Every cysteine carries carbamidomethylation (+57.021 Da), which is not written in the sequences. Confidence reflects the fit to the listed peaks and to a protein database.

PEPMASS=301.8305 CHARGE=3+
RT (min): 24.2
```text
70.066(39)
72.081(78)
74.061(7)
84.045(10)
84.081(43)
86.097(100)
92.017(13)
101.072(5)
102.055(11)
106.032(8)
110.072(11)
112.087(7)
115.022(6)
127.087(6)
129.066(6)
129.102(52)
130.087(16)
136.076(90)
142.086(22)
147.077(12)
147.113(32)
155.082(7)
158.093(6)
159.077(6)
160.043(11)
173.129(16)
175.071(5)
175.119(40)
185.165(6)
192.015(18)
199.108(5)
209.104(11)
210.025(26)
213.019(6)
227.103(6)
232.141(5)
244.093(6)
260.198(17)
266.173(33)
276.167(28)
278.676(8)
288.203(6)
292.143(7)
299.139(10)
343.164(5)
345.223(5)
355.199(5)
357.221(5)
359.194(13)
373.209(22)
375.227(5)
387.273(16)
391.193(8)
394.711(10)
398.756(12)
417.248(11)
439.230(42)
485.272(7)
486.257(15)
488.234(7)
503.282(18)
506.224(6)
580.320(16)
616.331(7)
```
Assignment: SSLKDPEK
How sure: near certain
Modifications: none
Formula: C38H66N10O15
Calculated mass: 902.4709 Da
Explained intensity: 33%
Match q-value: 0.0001
Order not shown by the fragments: P6-E7
Peak labels: 147.113: y(1) | 74.061: y(1)++ | 373.209: y(3) | 488.234: y(4) | 616.331: y(5) | 175.071: b(2) | 129.102: y(1)-H2O | 130.087: y(1)-NH3 | 355.199: y(3)-H2O | 147.077: a(2) | 70.066: Imm-P | 84.045: Imm-E-H2O | 84.081: Imm-K-NH3 | 86.097: Imm-L/I | 102.055: Imm-E

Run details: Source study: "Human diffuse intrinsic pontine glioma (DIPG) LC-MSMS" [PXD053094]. Organism of origin: Homo sapiens. The sample: material: anti-Flag immunoprecipitate from whole-cell lysate; extract: Flag affinity pull-down, SDS-PAGE gel bands. Digestion enzyme: trypsin. The instrument in this experiment was Q Exactive HF; ions were fragmented by HCD.